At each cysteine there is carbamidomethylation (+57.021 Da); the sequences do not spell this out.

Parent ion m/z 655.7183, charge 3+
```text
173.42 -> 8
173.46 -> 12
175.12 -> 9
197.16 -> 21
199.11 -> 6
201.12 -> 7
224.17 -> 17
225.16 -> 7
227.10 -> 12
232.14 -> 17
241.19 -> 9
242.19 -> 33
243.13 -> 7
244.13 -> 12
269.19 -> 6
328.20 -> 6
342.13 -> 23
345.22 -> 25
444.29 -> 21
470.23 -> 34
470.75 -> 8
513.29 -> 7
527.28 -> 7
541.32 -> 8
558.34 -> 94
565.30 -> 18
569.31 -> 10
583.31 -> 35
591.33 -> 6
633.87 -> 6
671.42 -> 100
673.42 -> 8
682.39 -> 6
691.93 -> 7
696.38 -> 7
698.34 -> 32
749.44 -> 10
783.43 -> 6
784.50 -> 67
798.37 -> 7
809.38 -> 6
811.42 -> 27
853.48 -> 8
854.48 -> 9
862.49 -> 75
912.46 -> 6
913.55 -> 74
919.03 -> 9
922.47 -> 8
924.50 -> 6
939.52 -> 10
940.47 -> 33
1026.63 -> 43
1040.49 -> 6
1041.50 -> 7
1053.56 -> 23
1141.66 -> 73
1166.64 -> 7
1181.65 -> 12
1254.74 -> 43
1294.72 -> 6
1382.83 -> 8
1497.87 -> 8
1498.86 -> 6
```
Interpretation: KLPEDKLDIEIINVLGR
Reliability: 85%
Alternative assignments: KLPEDKLDIELINVLGR [15%]
Elemental formula: C88H153N23O27 | Calculated mass: 1964.1306 Da | Explained intensity: 75% | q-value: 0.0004 | From protein: Tetratricopeptide repeat protein (HMPREF0397_0107, D5RA72) | Location: 27-43 | Residues the ladder does not order: P3-E4
Fragment matches for the first candidate: 671.42 -> y6, 558.34 -> y5, 862.49 -> y15 2+, 913.55 -> y8, 1141.66 -> y10, 784.50 -> y7, 1026.63 -> y9, 1254.74 -> y11, 583.31 -> b5, 242.19 -> b2, 698.34 -> internal PEDKLD, 345.22 -> y3, 342.13 -> internal PED, 444.29 -> y4, 565.30 -> b5-H2O, 224.17 -> b2-H2O, 232.14 -> y2, 244.13 -> internal DK, 227.10 -> internal PE, 1181.65 -> b10, 939.52 -> b8, 749.44 -> y13 2+, 175.12 -> y1, 919.03 -> y16 2+, 1382.83 -> y12, 541.32 -> y5-NH3, 853.48 -> y15-H2O 2+, 1497.87 -> y13, 691.93 -> y12 2+, 225.16 -> b2-NH3, 199.11 -> internal PE-CO, 328.20 -> y3-NH3, 591.33 -> b10 2+, 1294.72 -> b11

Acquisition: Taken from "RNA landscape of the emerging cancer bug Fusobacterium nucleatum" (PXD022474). Sampled organism(s): Fusobacterium nucleatum subsp. nucleatum ATCC 23726. Sample conditions: strain: ATCC 23726. The sample was digested using trypsin. The fragmentation method was HCD, and the measurements were made on Orbitrap Fusion.